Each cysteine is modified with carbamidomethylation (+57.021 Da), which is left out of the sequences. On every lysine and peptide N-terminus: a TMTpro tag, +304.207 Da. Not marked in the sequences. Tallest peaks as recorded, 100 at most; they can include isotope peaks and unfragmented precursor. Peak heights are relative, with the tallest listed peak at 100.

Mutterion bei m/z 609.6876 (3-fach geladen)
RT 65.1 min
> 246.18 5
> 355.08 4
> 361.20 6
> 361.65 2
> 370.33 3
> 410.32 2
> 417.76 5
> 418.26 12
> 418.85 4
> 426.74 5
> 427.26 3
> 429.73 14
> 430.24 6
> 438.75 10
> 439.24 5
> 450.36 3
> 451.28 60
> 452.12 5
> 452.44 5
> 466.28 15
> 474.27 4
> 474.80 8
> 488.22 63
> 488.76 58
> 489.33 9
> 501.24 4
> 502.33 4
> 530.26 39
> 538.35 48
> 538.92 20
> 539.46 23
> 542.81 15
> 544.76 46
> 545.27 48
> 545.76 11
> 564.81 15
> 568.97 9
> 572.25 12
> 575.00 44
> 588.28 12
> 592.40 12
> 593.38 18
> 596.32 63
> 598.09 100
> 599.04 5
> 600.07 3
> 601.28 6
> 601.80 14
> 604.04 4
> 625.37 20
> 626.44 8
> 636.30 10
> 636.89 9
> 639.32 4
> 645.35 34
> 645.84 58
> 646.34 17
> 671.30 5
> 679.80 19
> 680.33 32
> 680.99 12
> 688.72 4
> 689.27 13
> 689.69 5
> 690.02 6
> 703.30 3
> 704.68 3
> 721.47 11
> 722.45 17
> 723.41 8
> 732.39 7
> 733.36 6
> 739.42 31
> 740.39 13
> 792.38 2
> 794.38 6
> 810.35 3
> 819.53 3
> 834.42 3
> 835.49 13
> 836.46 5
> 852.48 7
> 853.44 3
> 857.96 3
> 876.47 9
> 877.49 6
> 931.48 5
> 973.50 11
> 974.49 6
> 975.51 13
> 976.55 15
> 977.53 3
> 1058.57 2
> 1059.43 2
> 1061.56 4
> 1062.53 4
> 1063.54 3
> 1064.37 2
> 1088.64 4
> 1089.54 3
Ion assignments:
* 488.22 = b7^2
* 451.28 = y1
* 645.84 = b10^2
* 545.27 = b8^2
* 538.35 = y2
* 530.26 = b2-H2O
* 739.42 = y4
* 625.37 = y3
* 722.45 = y4-NH3
* 429.73 = b6-H2O^2
* 601.80 = b9^2
* 975.51 = b7
* 835.49 = y5-NH3
* 740.39 = y4+i
* 689.27 = b11^2
* 721.47 = y4-H2O
* 636.30 = b10-H2O^2
* 438.75 = b6^2
* 876.47 = b6
* 723.41 = y4-NH3+i
* 626.44 = y3+i
* 852.48 = y5
* 732.39 = b4
* 877.49 = b6+i
* 836.46 = y5-NH3+i
* 452.12 = y1+i
* 1088.64 = b8
* 1089.54 = b8+i
* 819.53 = b5
* 853.44 = y5+i
Ranking:
1) DQLASGVLNSSK (confidence 0.99)
Modifications: only the fixed ones | Precursor mass error: +0.8 ppm | Intensity explained: 41% | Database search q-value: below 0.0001 | Order taken from the database: D1-A4

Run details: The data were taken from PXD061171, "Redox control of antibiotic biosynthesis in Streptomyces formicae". Derived from Streptomyces formicae. Sample details: material: whole-cell biomass; medium: SFM agar; time: 5 days growth. Enzymatic digestion was performed using trypsin. Run on Orbitrap Eclipse, fragmented with CID. Fragment m/z values are accurate only to about 0.5.